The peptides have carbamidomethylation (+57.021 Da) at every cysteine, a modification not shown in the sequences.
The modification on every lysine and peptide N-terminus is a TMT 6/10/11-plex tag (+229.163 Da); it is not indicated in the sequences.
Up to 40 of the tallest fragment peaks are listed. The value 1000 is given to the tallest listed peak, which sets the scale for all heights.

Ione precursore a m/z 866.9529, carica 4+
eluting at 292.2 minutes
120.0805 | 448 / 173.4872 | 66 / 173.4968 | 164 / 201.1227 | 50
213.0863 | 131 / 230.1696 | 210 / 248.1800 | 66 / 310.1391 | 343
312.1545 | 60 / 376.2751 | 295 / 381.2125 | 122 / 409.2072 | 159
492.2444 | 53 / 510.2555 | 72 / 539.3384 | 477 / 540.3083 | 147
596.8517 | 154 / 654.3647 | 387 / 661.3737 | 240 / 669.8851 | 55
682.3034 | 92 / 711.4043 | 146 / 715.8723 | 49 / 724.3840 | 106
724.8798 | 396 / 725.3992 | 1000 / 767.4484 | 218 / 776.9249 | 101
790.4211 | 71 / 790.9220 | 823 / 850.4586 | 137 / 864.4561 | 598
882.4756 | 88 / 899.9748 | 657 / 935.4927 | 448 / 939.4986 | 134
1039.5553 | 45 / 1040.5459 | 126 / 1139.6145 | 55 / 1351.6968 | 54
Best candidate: FSKEEIEQMFAAFPPDVTGN[Deamidated]LDYK
Confidence: 99%
PTMs: deamidation on N20 | Molecular formula: C151[13C]12H245N30[15N]3O47S | Calculated mass: 3463.7830 Da | Mass error: -0.1 ppm | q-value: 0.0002 | Observed mass: 3463.782 Da
Interpreted peaks:
120.0805	immonium F
201.1227	int(VT)
213.0863	int(PD)
230.1696	intact tag
310.1391	int(PPD)
312.1545	int(PDV)
376.2751	y1+
409.2072	int(PPDV)
510.2555	int(PPDVT)
539.3384	y2+
540.3083	b5++
596.8517	b6++
654.3647	y3+
661.3737	b7++
715.8723	y11-H2O++
724.8798	y11++
725.3992	b8++
767.4484	y4+
790.9220	b9++
864.4561	b10++
882.4756	y5+
899.9748	b11++
935.4927	b12++
939.4986	y6+
1040.5459	y7+
1139.6145	y8+
1351.6968	y10+

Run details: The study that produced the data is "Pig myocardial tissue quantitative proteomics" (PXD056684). The specimen is from Sus scrofa domesticus. Conditions of this sample: strain: Large White; material: myocardial tissue. Protease: trypsin. Instrument and fragmentation method: Orbitrap Fusion, HCD.